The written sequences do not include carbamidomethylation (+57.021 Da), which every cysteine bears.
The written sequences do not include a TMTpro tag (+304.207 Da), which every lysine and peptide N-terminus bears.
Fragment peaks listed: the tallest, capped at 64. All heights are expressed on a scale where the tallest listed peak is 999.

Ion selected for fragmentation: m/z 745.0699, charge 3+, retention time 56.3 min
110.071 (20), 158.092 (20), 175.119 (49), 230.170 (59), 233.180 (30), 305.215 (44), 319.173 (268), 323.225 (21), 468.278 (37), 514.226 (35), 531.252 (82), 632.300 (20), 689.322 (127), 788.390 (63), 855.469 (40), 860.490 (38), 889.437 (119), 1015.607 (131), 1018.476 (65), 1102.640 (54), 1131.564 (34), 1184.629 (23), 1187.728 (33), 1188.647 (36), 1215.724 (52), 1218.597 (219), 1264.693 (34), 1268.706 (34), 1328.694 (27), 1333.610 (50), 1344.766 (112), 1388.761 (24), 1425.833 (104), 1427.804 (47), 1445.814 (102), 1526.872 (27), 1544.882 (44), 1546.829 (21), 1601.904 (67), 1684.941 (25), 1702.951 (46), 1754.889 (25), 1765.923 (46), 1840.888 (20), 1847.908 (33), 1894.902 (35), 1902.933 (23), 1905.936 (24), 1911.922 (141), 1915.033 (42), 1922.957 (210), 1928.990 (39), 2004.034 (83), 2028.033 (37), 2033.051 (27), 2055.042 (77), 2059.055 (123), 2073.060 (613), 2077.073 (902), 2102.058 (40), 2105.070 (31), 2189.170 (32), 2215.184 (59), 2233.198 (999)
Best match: YKN[+0.9840]SLETVGTPDSGR (99%)
PTMs: deamidation on N3 | Chemical formula: C84[13C]14H159N21[15N]4O33 | Theoretical neutral mass: 2232.1883 Da | Precursor mass error: -0.2 ppm | Share of listed intensity explained: 49% | Protein: Synaptotagmin-7 (Syt7, Q62747) | Residues: 49-63 | Stretches of unproven order: K2-N3, P11-D12, S13-G14
Explained peaks:
158.09,y1-NH3
175.12,y1
305.22,intact tag
319.17,y3
468.28,b1
514.23,y5-NH3
531.25,y5
632.30,y6
689.32,y7
788.39,y8
889.44,y9
1015.61,b3
1018.48,y10
1102.64,b4
1131.56,y11
1187.73,a5
1215.72,b5
1218.60,y12
1344.77,b6
1427.80,b7-H2O
1445.81,b7
1526.87,b8-H2O
1544.88,b8
1601.90,b9
1684.94,b10-H2O
1702.95,b10
1765.92,y14
1915.03,b12
2233.20,precursor

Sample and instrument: The sample under study is from Rattus norvegicus. Sample conditions: material: hippocampus; time: young adult (8 weeks old at start); tmt mix: ethanol gavage and water gavage rats; fraction: 1. Proteolysis: trypsin. What were the spectra measured on? Q Exactive HF.